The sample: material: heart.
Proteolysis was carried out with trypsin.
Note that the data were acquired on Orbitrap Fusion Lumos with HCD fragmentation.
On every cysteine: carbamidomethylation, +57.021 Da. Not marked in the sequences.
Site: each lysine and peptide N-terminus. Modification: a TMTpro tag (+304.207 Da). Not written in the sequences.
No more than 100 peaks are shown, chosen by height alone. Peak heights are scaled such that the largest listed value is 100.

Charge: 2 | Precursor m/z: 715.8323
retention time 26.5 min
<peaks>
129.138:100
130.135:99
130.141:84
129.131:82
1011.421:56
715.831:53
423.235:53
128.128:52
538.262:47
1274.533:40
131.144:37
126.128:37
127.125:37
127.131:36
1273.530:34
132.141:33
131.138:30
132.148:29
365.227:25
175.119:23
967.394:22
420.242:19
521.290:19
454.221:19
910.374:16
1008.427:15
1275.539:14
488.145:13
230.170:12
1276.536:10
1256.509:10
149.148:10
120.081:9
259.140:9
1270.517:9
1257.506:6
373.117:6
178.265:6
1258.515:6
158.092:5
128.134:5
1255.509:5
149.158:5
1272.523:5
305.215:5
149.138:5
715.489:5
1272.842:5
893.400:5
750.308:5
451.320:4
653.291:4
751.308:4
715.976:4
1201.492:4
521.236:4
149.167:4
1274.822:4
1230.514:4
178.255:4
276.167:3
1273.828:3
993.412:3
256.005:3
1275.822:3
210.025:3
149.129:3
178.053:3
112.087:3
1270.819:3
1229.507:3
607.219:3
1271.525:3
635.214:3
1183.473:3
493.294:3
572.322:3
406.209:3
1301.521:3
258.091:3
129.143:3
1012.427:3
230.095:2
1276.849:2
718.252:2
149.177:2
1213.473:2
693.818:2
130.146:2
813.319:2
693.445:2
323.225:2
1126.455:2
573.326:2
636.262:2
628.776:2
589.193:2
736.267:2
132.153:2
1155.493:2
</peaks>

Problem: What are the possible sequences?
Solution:
1. DTPCDDFTR	0.99

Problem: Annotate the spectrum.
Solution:
175.119 → y1 +R
276.167 → y2 +T
423.235 → y3 +F
538.262 → y4 +D
653.291 → y5 +D
813.319 → y6 +C
910.374 → y7 +P
1011.421 → y8 +T
420.242 → b1 +D
521.290 → b2 +T
893.400 → b5 +PCD
1008.427 → b6 +D
1155.493 → b7 +F
158.092 → y1-NH3
259.140 → y2-NH3
406.209 → y3-NH3
521.236 → y4-NH3
636.262 → y5-NH3
993.412 → y8-H2O
493.294 → a2
715.831 → precursor++
230.095 → PC-CO internal
258.091 → PC internal
373.117 → PCD internal
488.145 → PCDD internal
635.214 → PCDDF internal
112.087 → imm(R-NH3)
120.081 → imm(F)
305.215 → whole tag
126.128 → reporter ion
127.125 → reporter ion
127.131 → reporter ion
128.128 → reporter ion
128.134 → reporter ion
129.131 → reporter ion
129.138 → reporter ion
129.143 → reporter ion
130.135 → reporter ion
130.141 → reporter ion
130.146 → reporter ion
131.138 → reporter ion
131.144 → reporter ion
132.141 → reporter ion
132.148 → reporter ion
132.153 → reporter ion
1012.427 → y8 isotope

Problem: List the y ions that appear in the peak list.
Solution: y1, y2, y3, y4, y5, y6, y7 and y8.

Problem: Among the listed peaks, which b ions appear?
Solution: b1, b2, b5, b6 and b7.